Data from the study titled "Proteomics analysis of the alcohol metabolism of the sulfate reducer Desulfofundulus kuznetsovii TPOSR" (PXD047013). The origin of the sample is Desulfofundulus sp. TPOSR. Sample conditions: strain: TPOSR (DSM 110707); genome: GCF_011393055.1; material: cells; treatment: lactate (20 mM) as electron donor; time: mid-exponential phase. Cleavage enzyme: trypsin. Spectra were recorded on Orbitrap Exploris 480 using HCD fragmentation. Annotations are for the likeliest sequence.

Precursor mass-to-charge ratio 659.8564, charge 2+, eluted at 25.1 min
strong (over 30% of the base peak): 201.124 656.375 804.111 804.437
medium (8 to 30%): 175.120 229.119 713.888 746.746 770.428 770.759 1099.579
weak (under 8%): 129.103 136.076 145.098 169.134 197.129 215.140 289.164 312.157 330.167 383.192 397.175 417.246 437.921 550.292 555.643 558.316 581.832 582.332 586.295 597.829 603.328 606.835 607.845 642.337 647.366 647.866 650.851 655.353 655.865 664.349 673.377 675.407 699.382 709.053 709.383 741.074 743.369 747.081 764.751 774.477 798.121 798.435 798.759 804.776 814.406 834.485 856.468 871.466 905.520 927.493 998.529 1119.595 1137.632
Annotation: 675.41 = y7 | 774.48 = y8 | 905.52 = y9 | 1119.60 = y11 | 743.37 = b7 | 814.41 = b8 | 129.10 = y1-H2O | 558.32 = y6-H2O | 397.18 = b4-NH3 | 650.85 = precursor-H2O 2+
Top candidate: QADVMVVAGTVTK
Conf.: strong
Close rivals: none close
Precursor mass error: +1.5 ppm
Matched intensity: 7%
Bond coverage: 6 of 12
Measured neutral mass: 1317.698 Da